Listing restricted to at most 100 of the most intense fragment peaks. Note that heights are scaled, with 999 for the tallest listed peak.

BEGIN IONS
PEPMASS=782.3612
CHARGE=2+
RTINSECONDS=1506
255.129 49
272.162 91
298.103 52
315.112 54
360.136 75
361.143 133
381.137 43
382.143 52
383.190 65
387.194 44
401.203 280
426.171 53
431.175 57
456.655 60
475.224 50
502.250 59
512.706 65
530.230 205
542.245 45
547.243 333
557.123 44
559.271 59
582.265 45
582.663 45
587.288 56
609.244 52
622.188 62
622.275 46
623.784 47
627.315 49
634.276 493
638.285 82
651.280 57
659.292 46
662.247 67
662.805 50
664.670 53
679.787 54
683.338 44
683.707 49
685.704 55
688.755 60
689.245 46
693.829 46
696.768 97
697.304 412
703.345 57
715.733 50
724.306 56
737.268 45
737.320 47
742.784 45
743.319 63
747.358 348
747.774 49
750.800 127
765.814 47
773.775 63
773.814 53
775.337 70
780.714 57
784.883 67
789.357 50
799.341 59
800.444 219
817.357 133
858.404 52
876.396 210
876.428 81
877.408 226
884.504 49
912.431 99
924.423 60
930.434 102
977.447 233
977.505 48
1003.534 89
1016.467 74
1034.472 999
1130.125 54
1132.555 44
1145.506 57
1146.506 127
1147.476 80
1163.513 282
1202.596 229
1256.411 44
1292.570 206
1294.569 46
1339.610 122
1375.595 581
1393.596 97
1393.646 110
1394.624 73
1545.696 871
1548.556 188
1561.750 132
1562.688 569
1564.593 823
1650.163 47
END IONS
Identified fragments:
ion	m/z
y4	547.243
y5	634.276
y6	747.358
y7	876.396
y8	977.447
y9	1034.472
y10	1163.513
y10²⁺	582.265
y11	1292.570
y12	1393.596
y12²⁺	697.304
b3	272.162
b4	401.203
b8	817.357
b9	930.434
y4-NH3	530.230
y7-H2O	858.404
y9-H2O	1016.467
y10-H2O	1145.506
y10-NH3	1146.506
y12-H2O	1375.595
b4-H2O	383.190
b8-H2O	799.341
b9-H2O	912.431
a8	789.357
int(TEE)	360.136
Ranked matches:
  AVTEEGTELSNEER, probability 99%
Modified residues: none | Monoisotopic mass: 1562.7060 Da | Intensity explained: 44%

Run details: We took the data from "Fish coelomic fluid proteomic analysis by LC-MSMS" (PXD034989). Protease for the digest: trypsin. The peptides were measured on timsTOF Pro.